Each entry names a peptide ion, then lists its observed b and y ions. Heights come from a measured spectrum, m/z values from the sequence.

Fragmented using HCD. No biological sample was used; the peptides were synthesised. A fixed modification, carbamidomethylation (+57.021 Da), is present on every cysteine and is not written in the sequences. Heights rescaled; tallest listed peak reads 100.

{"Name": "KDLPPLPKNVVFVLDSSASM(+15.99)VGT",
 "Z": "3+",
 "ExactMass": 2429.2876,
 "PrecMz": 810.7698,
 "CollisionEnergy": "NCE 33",
 "mz": [664.403, 724.437, 357.213, 674.903, 838.493, 120.066, 601.369, 780.979, 177.087, 244.129, 1004.559, 551.319, 551.835, 276.155, 454.266, 1201.730, 961.043, 882.009, 1102.662, 1037.548],
 "intensity": [100, 96, 85, 61, 57, 45, 35, 32, 28, 21, 19, 16, 15, 13, 13, 10, 9, 8, 8, 8],
 "label": ["b6", "b13++", "b3", "b12++", "b15++", "y1", "b11++", "b14++", "y2", "b2", "b19++", "b5", "b10++", "y3", "b4", "b11", "b18++", "b16++", "b10", "y20++"]}

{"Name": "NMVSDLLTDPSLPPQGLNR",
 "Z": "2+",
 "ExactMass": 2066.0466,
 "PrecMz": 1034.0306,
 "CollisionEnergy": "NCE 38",
 "mz": [1078.600, 781.432, 345.159, 246.091, 175.119, 1294.675, 684.379, 547.218, 660.302, 459.267, 1193.627, 894.516, 289.162, 1407.759, 981.548, 432.191, 587.326, 402.246],
 "intensity": [100, 69, 18, 18, 7, 6, 6, 5, 5, 5, 4, 4, 4, 3, 3, 2, 1, 1],
 "label": ["y10", "y7", "b3", "b2", "y1", "y12", "y6", "b5", "b6", "y4", "y11", "y8", "y2", "y13", "y9", "b4", "y5", "y3"]}

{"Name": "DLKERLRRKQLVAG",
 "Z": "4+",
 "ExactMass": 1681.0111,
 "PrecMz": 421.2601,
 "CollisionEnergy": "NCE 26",
 "mz": [536.334, 512.655, 147.076, 479.632, 485.307, 523.002, 441.937, 229.118, 768.478, 399.595, 718.944, 442.609, 399.251, 359.229],
 "intensity": [100, 72, 12, 7, 5, 1, 1, 1, 1, 1, 1, 1, 1, 1],
 "label": ["b13+++", "b12+++", "y2", "b11+++", "y12+++", "y13+++", "b10+++", "b2", "b12++", "y10+++", "b11++", "y11+++", "b9+++", "y4"]}

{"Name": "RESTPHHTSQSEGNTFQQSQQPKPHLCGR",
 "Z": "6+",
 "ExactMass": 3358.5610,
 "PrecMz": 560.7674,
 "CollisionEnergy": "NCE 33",
 "mz": [654.336, 739.367, 774.843, 718.365, 482.761, 717.821, 708.342, 474.231, 581.273, 689.311, 370.187, 517.244, 782.394, 624.789, 571.283, 505.255, 570.955, 521.932, 436.559, 550.580, 964.515, 423.204, 473.728, 845.401, 392.171, 478.883, 479.246, 825.367, 416.862, 855.928, 175.119, 232.140, 946.449, 776.370, 387.851, 610.819, 434.235, 642.314, 253.131, 373.183, 459.876, 321.661],
 "intensity": [100, 99, 81, 75, 70, 65, 62, 61, 57, 53, 50, 49, 43, 41, 40, 34, 32, 28, 27, 25, 25, 25, 24, 23, 21, 15, 15, 13, 11, 11, 11, 10, 10, 9, 8, 8, 8, 7, 7, 7, 6, 6],
 "label": ["y11++", "y6", "b14++", "y12++", "y8++", "b13++", "b6", "b4", "b10++", "b12++", "y6++", "b9++", "y13++", "b11++", "b5", "y4", "y14+++", "y13+++", "y11+++", "b15+++", "y8", "b7++", "b8++", "b7", "y3", "b13+++", "y12+++", "b15++", "b11+++", "y14++", "y1", "y2", "b8", "y20+++", "b10+++", "y10++", "y7++", "y5", "y4++", "b3", "b12+++", "y5++"]}

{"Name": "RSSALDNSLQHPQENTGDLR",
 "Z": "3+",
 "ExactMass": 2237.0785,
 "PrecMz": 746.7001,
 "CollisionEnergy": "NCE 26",
 "mz": [975.949, 288.203, 1029.496, 605.302, 1072.538, 515.252, 1209.597, 804.890, 630.321, 583.781, 944.480, 1166.555, 1032.491, 831.396, 782.379, 804.385, 717.858, 675.342, 932.443, 839.401, 175.119, 704.352, 416.201],
 "intensity": [100, 86, 42, 36, 25, 24, 15, 14, 14, 10, 7, 5, 4, 4, 4, 3, 3, 2, 1, 1, 1, 1, 1],
 "label": ["b18++", "y2", "y9", "b11++", "b10", "y9++", "b11", "y14++", "b6", "y10++", "b9", "y10", "b19++", "b8", "b14++", "y7", "b13++", "y6", "y8", "b15++", "y1", "y12++", "b8++"]}

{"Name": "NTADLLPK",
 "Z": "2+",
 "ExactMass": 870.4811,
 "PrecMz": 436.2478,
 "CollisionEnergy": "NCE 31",
 "mz": [244.166, 656.398, 585.361, 216.098, 147.113, 470.334, 357.250, 757.445, 402.162, 287.135, 235.670, 515.246],
 "intensity": [100, 19, 18, 11, 10, 10, 10, 3, 1, 1, 1, 1],
 "label": ["y2", "y6", "y5", "b2", "y1", "y4", "y3", "y7", "b4", "b3", "y4++", "b5"]}

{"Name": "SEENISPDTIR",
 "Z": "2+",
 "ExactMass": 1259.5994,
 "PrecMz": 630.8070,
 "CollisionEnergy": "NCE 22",
 "mz": [688.362, 601.330, 573.251, 217.082, 460.167, 915.489, 801.446, 522.770, 346.124, 1044.532, 660.284, 175.119, 389.251, 288.203, 504.278, 587.291, 344.685, 458.248, 1086.495, 973.411, 872.363, 301.169, 401.227, 757.336],
 "intensity": [100, 40, 33, 17, 16, 14, 12, 10, 9, 9, 8, 3, 2, 1, 1, 1, 1, 1, 1, 1, 1, 1, 1, 1],
 "label": ["y6", "y5", "b5", "b2", "b4", "y8", "y7", "y9++", "b3", "y9", "b6", "y1", "y3", "y2", "y4", "y10++", "y6++", "y8++", "b10", "b9", "b8", "y5++", "y7++", "b7"]}

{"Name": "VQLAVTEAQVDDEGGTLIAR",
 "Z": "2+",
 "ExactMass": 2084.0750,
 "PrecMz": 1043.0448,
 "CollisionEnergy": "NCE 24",
 "mz": [1574.766, 412.255, 1046.511, 1344.675, 228.134, 1273.638, 511.324, 1145.580, 341.218, 1473.718, 246.156, 1673.834, 812.451, 687.415, 931.484, 940.510, 1039.578, 741.414, 359.240, 929.481, 612.372, 1744.871, 816.457, 175.119, 472.324, 630.393, 1857.955, 1398.675, 573.372, 1455.696, 787.886, 872.939, 1154.605, 993.511, 837.421, 1269.632, 1839.933, 1613.765, 1726.849, 737.363],
 "intensity": [100, 83, 82, 76, 66, 65, 57, 55, 54, 40, 38, 30, 29, 28, 22, 22, 21, 20, 19, 18, 16, 16, 16, 11, 11, 9, 6, 5, 5, 4, 4, 4, 4, 4, 4, 3, 3, 3, 2, 1],
 "label": ["y15", "b4", "y10", "y13", "b2", "y12", "b5", "y11", "b3", "y14", "y2", "y16", "b8", "y7", "y9", "b9", "b10", "b7", "y3", "y18++", "b6", "y17", "y8", "y1", "y4", "y6", "y18", "b13", "y5", "b14", "y15++", "y17++", "b11", "y19++", "y16++", "b12", "b18", "b16", "b17", "y14++"]}

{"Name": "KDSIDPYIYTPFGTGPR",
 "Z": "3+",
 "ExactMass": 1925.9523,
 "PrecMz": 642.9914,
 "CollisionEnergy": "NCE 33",
 "mz": [731.383, 819.388, 932.472, 995.495, 366.195, 487.262, 832.431, 634.331, 559.272, 656.325, 1095.536, 244.129, 416.719, 329.193, 430.241, 1196.583, 444.245, 1108.579, 328.666, 175.119, 331.161, 272.172, 410.198, 598.795, 636.325, 842.422],
 "intensity": [100, 41, 34, 24, 24, 23, 22, 22, 19, 9, 8, 4, 4, 3, 3, 2, 2, 2, 2, 2, 1, 1, 1, 1, 1, 1],
 "label": ["y7", "b7", "b8", "y9", "y7++", "y5", "y8", "y6", "b5", "b6", "b9", "b2", "y8++", "y3", "y4", "b10", "b4", "y10", "b6++", "y1", "b3", "y2", "b7++", "b10++", "y11++", "y15++"]}